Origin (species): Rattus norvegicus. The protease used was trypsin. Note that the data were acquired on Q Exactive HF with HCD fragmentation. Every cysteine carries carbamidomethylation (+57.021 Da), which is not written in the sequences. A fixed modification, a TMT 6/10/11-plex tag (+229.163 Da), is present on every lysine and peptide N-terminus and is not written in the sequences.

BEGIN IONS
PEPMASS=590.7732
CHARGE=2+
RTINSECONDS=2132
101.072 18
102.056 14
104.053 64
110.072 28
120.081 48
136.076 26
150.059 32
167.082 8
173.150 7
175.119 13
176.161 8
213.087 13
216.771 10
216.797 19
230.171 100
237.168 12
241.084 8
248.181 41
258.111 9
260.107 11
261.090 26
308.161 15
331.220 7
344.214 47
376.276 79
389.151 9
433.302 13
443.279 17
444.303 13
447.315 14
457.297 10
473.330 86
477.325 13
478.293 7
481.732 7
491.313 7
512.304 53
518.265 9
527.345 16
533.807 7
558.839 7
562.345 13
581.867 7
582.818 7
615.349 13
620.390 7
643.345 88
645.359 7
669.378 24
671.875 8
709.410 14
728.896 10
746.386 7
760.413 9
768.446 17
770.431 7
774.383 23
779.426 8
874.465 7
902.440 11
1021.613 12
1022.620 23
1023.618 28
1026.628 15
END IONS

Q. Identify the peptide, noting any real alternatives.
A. NPAMMQEM
Probability correct: 0.98
Alternative assignments: n/a

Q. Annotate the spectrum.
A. 150.059 (y1 +M), 344.214 (b1 +N), 512.304 (b3 +PA), 643.345 (b4 +M), 774.383 (b5 +M), 902.440 (b6 +Q), 261.090 (y2-H2O), 389.151 (y3-H2O), 615.349 (a4), 746.386 (a5), 101.072 (immonium Q), 102.056 (immonium E), 104.053 (immonium M), 230.171 (cleaved tag)

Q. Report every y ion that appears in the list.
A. y1.

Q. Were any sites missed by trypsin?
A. There are none.